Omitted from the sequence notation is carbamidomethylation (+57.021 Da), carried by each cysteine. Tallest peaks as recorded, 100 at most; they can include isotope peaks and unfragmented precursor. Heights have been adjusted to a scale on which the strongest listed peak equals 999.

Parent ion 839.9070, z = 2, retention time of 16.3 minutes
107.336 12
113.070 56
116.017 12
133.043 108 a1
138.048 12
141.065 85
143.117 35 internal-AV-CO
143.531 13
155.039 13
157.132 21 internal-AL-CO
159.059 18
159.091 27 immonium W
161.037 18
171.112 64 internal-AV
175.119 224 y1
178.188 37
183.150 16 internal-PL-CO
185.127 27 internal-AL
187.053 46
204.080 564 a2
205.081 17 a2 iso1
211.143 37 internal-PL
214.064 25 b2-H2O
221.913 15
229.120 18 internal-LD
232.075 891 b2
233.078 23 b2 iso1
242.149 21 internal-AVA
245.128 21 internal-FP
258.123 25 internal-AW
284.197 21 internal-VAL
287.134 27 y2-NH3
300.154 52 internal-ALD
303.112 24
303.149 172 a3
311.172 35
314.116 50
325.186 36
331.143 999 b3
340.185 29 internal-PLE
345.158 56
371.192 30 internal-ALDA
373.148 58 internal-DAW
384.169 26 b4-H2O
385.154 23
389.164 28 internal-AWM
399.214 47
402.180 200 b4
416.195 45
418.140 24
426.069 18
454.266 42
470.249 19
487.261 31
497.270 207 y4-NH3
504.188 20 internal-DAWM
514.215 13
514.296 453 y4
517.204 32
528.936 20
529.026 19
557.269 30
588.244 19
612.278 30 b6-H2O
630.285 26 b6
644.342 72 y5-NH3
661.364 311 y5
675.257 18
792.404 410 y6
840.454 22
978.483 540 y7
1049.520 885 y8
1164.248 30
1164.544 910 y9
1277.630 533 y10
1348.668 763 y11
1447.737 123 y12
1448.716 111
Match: CAVALDAWMFPLER - 99%
Modified residues: only the fixed ones | Calculated mass: 1677.8007 Da | Precursor mass error: -0.8 ppm | Bonds covered: 10 of 13 | Measured neutral mass: 1677.799 Da | Order not fixed by the main ion series: C1-A2, P11-E13

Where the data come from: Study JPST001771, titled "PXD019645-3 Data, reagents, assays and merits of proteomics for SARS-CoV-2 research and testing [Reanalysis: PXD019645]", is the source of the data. Experimental condition: material: cells. Proteins were cut into peptides with trypsin. Source instrument: Orbitrap Fusion Lumos.